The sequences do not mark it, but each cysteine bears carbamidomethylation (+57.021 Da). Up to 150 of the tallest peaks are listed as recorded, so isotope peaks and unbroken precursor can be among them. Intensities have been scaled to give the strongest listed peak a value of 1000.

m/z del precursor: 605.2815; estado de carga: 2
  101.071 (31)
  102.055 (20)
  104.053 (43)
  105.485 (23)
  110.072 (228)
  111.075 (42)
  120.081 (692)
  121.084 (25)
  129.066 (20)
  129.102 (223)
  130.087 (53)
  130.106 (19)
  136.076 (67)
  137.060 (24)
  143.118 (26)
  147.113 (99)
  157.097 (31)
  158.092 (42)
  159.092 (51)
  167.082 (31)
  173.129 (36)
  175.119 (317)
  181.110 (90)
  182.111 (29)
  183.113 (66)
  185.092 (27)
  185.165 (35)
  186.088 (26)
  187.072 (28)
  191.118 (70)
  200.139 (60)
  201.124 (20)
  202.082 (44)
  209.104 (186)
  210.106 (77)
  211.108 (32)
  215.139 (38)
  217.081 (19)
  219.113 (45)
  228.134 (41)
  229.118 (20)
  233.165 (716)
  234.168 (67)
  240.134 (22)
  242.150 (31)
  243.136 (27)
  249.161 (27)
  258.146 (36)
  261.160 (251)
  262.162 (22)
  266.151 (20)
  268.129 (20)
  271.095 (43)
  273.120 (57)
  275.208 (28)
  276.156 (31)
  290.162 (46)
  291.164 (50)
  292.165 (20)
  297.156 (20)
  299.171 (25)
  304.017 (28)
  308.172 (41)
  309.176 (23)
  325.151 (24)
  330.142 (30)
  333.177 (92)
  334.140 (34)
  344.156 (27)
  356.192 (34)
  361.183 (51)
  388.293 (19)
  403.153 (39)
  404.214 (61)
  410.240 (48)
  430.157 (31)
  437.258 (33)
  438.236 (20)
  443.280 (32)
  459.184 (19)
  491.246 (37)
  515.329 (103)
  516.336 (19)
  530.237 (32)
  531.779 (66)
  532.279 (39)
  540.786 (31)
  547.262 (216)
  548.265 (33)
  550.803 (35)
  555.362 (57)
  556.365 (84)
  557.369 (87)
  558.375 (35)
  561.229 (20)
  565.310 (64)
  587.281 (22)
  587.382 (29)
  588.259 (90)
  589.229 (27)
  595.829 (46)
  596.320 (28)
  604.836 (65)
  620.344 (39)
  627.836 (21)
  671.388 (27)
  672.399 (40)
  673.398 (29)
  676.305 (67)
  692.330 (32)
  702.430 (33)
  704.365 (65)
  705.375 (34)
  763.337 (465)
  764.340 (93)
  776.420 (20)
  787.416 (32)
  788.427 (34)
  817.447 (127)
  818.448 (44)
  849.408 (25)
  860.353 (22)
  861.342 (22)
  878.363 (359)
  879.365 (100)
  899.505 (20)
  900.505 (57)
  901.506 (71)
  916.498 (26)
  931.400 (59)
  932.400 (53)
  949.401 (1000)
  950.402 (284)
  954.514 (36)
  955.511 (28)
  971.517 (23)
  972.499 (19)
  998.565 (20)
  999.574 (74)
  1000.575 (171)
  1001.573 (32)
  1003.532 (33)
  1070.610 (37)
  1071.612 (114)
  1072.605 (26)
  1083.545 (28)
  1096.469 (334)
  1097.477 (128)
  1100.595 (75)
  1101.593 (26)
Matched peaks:
m/z 102.055: Imm-E
m/z 120.081: Imm-F
m/z 121.084: Imm-F+i
m/z 158.092: y(1)-NH3
m/z 159.092: Imm-W
m/z 175.119: y(1)
m/z 187.072: int(AD)
m/z 191.118: int(FA-CO)
m/z 217.081: int(SE)
m/z 219.113: int(FA)
m/z 233.165: a(2)
m/z 234.168: a(2)+i
m/z 261.160: b(2)
m/z 262.162: b(2)+i
m/z 273.120: y(2)-NH3
m/z 330.142: y(5)-NH3²⁺
m/z 334.140: int(FAD)
m/z 344.156: y(3)-NH3
m/z 361.183: y(3)
m/z 530.237: y(4)-NH3
m/z 547.262: y(4)
m/z 548.265: y(4)+i
m/z 676.305: y(5)
m/z 763.337: y(6)
m/z 764.340: y(6)+i
m/z 860.353: y(7)-H2O
m/z 861.342: y(7)-NH3
m/z 878.363: y(7)
m/z 879.365: y(7)+i
m/z 949.401: y(8)
m/z 950.402: y(8)+i
m/z 1096.469: y(9)
m/z 1097.477: y(9)+i
First choice: IFADSEWADR
Estimated confidence: near certain, 99%
PTMs: none
Chemical formula: C54H76N14O18
Calculated monoisotopic mass: 1208.5462 Da
Error: +1.9 ppm
Backbone bonds with an ion: 8 of 9
Neutral mass: 1208.548 Da
Residues whose order the peaks leave open: A8-D9

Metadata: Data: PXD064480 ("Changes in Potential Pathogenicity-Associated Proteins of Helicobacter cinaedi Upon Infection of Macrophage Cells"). Sample organism: Helicobacter cinaedi CCUG 18818 = ATCC BAA-847. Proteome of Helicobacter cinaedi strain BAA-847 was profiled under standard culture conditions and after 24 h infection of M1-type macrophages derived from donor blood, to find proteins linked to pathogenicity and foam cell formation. Conditions of this sample: strain: ATCC BAA-847. The digestion used trypsin. Tandem mass spectra were obtained on Q Exactive HF.